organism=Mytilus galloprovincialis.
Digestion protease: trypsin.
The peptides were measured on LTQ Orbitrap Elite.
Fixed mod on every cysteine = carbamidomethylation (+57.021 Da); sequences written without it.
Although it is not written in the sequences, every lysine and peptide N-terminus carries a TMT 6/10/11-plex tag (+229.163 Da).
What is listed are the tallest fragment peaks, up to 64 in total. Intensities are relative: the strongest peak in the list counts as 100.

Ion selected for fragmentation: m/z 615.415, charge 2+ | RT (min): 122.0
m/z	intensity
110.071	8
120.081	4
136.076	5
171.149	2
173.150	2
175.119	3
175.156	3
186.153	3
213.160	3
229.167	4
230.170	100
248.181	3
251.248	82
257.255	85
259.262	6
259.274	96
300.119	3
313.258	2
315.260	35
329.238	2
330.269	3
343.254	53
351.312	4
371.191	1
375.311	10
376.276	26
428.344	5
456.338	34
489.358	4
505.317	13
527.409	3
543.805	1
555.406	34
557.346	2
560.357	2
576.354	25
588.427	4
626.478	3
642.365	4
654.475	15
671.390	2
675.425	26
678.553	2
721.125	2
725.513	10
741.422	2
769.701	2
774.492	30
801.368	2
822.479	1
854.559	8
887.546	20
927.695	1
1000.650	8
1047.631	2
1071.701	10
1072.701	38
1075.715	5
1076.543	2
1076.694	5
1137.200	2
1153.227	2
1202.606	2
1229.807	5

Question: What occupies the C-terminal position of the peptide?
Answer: Lysine (K)

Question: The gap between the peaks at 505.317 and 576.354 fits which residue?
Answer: The separation is 71.037, consistent with alanine (A) at residue mass 71.037.

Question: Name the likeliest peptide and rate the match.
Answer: LIVVAEK - secure, 99%

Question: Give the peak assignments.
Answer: {"230.170": "cleaved tag", "315.260": "a1", "343.254": "b1", "376.276": "y1", "428.344": "a2", "456.338": "b2", "505.317": "y2", "527.409": "a3", "555.406": "b3", "576.354": "y3", "626.478": "a4", "654.475": "b4", "675.425": "y4", "725.513": "b5", "774.492": "y5", "854.559": "b6"}

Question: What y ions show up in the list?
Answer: y1, y2, y3, y4 and y5.

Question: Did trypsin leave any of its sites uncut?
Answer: No missed sites.

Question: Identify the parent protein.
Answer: Uncharacterized protein (MGAL_10B079331, A0A8B6HP62), residues 2794 to 2800; number of other genes with the same peptide: 10.

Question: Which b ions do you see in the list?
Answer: b1, b2, b3, b4, b5 and b6.